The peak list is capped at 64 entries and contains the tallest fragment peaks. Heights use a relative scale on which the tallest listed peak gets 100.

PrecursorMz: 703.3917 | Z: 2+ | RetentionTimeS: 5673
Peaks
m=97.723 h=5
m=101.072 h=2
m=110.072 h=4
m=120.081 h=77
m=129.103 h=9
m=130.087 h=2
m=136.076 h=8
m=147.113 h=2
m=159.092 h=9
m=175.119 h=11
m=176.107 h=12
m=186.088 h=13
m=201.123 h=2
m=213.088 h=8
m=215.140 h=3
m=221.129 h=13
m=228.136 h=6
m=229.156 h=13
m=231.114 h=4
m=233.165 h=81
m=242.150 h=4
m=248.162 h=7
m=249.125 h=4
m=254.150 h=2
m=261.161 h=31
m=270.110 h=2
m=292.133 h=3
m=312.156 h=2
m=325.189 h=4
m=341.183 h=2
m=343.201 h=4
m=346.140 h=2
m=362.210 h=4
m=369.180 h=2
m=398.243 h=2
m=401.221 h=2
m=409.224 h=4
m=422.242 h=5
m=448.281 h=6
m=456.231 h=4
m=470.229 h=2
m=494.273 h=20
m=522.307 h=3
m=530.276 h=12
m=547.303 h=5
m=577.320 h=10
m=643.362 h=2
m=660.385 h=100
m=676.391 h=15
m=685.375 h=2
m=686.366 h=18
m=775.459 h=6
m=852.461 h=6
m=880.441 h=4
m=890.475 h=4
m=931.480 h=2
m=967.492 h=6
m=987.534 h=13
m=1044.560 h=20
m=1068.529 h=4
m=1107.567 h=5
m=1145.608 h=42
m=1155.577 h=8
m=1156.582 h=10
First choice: FITGPDVVETVTK
Probability correct: 99%
Alternatives: none found
Modified residues: none; Mass error: +13.4 ppm; Bonds covered: 10 of 12; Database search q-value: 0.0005; Residues the ladder does not order: F1-I2, T10-V11
Peak labels: 120.08 (imm F) | 129.10 (y1-18) | 130.09 (y1-17) | 147.11 (y1) | 201.12 (internal TV) | 213.09 (internal PD) | 215.14 (internal IT) | 233.17 (a2) | 248.16 (y2) | 261.16 (b2) | 270.11 (internal GPD) | 312.16 (internal PDV) | 362.21 (b3) | 369.18 (internal GPDV) | 401.22 (b4-18) | 448.28 (y4) | 494.27 (y9^2) | 577.32 (y5) | 676.39 (y6) | 775.46 (y7) | 890.48 (y8) | 987.53 (y9) | 1044.56 (y10) | 1145.61 (y11)

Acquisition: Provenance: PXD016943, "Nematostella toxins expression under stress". This one is from Nematostella vectensis. Sample details: material: whole polyps (3 females pooled); strain: North Carolina population; treatment: control (20 °C, normal conditions). Digestion enzyme: trypsin. The instrument was Q Exactive, and the fragmentation method was HCD.